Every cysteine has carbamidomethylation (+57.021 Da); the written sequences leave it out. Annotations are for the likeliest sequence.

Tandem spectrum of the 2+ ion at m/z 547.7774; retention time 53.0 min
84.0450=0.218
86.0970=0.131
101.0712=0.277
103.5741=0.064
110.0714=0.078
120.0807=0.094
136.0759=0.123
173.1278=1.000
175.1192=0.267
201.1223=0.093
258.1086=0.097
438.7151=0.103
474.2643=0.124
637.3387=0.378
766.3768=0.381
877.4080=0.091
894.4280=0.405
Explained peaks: Imm-E-H2O = 84.0450 | Imm-L/I = 86.0970 | Imm-Q = 101.0712 | Imm-Y = 136.0759 | a2 = 173.1278 | y1 = 175.1192 | b2 = 201.1223 | QE internal = 258.1086 | y7-H2O(2+) = 438.7151 | y4 = 474.2643 | y5 = 637.3387 | y6 = 766.3768 | y7-NH3 = 877.4080 | y7 = 894.4280
Suggested sequence: SLQEYALDR [99%]
PTMs: none
Formula: C47H75N13O17
Theoretical neutral mass: 1093.5404 Da
Precursor mass error: -0.1 ppm
Share of listed intensity explained: 94%
Bond coverage: 5 of 8
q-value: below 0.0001
From protein: Carbamoyl phosphate synthase large chain (carB, A0AAJ5VEA5)
Observed mass: 1093.540 Da

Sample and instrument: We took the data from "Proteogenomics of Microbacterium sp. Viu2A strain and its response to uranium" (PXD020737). Sample origin: Microbacterium sp. Sample details: strain: Viu2A. The peptides result from digestion with trypsin. Mass spectrometer used: Q Exactive HF.